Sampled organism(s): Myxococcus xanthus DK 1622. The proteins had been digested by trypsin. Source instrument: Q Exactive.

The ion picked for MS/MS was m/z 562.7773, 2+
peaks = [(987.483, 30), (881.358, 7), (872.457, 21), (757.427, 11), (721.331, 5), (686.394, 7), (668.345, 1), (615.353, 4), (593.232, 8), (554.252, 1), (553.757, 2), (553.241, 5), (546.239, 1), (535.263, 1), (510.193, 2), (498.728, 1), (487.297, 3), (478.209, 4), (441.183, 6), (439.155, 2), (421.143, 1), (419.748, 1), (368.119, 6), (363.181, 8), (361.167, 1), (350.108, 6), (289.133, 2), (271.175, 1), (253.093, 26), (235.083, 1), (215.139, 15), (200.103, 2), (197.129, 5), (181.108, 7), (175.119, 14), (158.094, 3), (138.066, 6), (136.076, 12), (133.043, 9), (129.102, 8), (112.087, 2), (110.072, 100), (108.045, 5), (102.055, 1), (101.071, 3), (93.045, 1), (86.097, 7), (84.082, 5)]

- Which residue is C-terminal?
  Arginine, i.e. R.

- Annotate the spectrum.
  86.10 = immonium L/I | 101.07 = immonium Q | 110.07 = immonium H | 112.09 = immonium R-NH3 | 158.09 = y1-NH3 | 175.12 = y1 | 200.10 = int(AQ) | 235.08 = b2-H2O | 253.09 = b2 | 271.18 = y2-NH3 | 350.11 = b3-H2O | 368.12 = b3 | 421.14 = b4-H2O | 439.16 = b4 | 487.30 = y4 | 510.19 = b5 | 615.35 = y5 | 686.39 = y6 | 757.43 = y7 | 872.46 = y8 | 987.48 = y9

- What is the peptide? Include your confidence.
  {"HDDAAQAQLR": "firm, 99%"}

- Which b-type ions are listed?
  b2, b3, b4 and b5.

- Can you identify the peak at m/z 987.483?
  m/z 987.483 = y9; the last 9 residues (DDAAQAQLR), charge 1+.

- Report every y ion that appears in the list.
  y1, y4, y5, y6, y7, y8 and y9.

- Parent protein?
  Xaa-Pro aminopeptidase (redG, Q5U9F9), residues 165 to 174 (not unique: other genes encoding it, 2).